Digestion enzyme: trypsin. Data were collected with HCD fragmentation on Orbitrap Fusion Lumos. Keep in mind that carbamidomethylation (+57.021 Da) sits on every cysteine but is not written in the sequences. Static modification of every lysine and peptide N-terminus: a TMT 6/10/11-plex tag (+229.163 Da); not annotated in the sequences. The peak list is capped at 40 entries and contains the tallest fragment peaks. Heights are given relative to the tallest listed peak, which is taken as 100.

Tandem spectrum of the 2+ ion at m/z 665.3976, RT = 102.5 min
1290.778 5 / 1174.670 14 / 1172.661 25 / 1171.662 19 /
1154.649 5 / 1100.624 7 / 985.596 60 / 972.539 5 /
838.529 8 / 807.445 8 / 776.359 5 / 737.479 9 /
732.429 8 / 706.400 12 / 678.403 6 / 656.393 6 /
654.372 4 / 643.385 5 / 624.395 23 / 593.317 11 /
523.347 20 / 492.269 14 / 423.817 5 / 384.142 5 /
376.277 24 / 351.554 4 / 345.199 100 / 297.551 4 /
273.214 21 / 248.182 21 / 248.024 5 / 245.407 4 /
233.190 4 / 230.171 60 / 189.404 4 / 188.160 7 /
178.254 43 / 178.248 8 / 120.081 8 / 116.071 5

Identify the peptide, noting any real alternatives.
N[+0.9840]FTLTFK
Assignment confidence: very high

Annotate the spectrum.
{"y1": 376.28, "y2": 523.35, "y3": 624.40, "y4": 737.48, "y5": 838.53, "y6": 985.60, "b1": 345.20, "b2": 492.27, "b3": 593.32, "b4": 706.40, "b5": 807.45, "a4": 678.40, "precursor-H2O++": 656.39, "immonium F": 120.08, "whole tag": 230.17}

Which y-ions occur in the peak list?
y1, y2, y3, y4, y5 and y6.

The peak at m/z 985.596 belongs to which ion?
That's y6 at m/z 985.596, in other words the last 6 residues (FTLTFK), charge 1+.

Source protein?
Peptidase M29 aminopeptidase II (Dhaf_2902, B8FYK2), residues 278 to 284.

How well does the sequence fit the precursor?
We calculate m/z 665.3946, so the error is +4.6 ppm.